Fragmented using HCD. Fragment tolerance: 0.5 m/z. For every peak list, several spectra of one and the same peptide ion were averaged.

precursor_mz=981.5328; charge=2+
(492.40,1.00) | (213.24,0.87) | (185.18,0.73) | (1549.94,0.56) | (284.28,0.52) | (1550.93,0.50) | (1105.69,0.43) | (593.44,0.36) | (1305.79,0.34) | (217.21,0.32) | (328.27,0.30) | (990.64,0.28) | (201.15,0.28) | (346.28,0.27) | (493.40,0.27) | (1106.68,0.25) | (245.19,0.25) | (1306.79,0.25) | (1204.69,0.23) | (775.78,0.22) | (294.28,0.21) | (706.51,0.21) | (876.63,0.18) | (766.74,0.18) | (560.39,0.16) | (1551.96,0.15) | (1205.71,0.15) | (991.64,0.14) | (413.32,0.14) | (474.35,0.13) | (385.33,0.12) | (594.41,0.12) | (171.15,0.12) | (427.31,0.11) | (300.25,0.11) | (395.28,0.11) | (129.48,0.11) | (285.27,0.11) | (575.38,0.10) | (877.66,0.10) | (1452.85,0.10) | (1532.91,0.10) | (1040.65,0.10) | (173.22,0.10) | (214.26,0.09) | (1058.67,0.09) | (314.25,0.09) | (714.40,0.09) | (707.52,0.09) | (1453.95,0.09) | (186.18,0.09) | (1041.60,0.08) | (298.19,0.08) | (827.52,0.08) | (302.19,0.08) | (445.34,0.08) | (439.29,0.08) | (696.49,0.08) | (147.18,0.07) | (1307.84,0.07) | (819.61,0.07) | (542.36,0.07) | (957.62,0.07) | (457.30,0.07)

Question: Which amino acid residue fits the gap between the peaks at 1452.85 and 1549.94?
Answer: The gap equals 97.09 and corresponds to proline (P), which has a residue mass of 97.05.

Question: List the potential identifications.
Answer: LVAEPFTVDNGLLTPTFK [99%]

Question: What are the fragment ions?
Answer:
| m/z | ion |
|---|---|
| 147.18 | y1 |
| 185.18 | a2 |
| 213.24 | b2 |
| 284.28 | b3 |
| 294.28 | y2 |
| 385.33 | a4 |
| 395.28 | y3 or b4-H2O |
| 413.32 | b4 |
| 474.35 | y4-H2O |
| 492.40 | y4 |
| 493.40 | y4 M+1 |
| 575.38 | y5-H2O |
| 593.44 | y5 |
| 594.41 | y5 M+1 |
| 706.51 | y6 |
| 707.52 | y6 M+1 |
| 775.78 | y14++ |
| 819.61 | y7 |
| 876.63 | y8 |
| 877.66 | y8 M+1 |
| 990.64 | y9 |
| 991.64 | y9 M+1 |
| 1058.67 | a10 |
| 1105.69 | y10 |
| 1106.68 | y10 M+1 |
| 1204.69 | y11 |
| 1205.71 | y11 M+1 |
| 1305.79 | y12 |
| 1306.79 | y12 M+1 |
| 1452.85 | y13 |
| 1453.95 | y13 M+1 |
| 1532.91 | y14-NH3 |
| 1549.94 | y14 |
| 1550.93 | y14 M+1 |

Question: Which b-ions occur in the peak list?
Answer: b2, b3 and b4.